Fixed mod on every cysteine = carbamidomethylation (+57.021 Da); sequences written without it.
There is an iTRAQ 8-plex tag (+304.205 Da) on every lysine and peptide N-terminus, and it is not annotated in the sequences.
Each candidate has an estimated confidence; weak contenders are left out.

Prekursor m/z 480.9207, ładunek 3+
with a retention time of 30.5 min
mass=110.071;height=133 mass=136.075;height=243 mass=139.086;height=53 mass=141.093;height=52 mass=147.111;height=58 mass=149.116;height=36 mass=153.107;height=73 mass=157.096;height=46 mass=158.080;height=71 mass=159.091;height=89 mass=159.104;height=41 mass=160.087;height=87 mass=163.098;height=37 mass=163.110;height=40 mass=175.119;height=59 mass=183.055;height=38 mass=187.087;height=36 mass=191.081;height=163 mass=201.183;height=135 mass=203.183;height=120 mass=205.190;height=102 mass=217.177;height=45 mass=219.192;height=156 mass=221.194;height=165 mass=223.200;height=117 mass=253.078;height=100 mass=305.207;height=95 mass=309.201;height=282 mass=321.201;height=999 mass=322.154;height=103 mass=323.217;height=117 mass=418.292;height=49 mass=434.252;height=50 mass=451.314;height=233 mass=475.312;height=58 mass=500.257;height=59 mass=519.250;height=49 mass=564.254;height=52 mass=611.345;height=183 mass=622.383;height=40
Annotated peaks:
y1	175.119
y4	519.250
b1	418.292
b2	475.312
b3	622.383
imm. H	110.071
imm. Y	136.075
Rank 1: LGFYHEQSR
Probability: 50%
Lower-ranked matches: IGFYHEQSR, probability 10%; anything else, probability 40%
Mass alone cannot separate the I and L versions.
Measured neutral mass: 1439.740 Da

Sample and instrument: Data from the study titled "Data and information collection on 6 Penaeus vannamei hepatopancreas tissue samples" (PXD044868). Species: Penaeus vannamei. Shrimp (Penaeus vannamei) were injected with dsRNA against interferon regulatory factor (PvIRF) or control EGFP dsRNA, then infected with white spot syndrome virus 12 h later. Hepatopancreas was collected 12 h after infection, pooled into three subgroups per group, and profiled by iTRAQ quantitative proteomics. Sample details: material: hepatopancreas; treatment: white spot syndrome virus infection; time: 12 h post infection. The proteins had been digested by trypsin. Acquired on Q Exactive HF.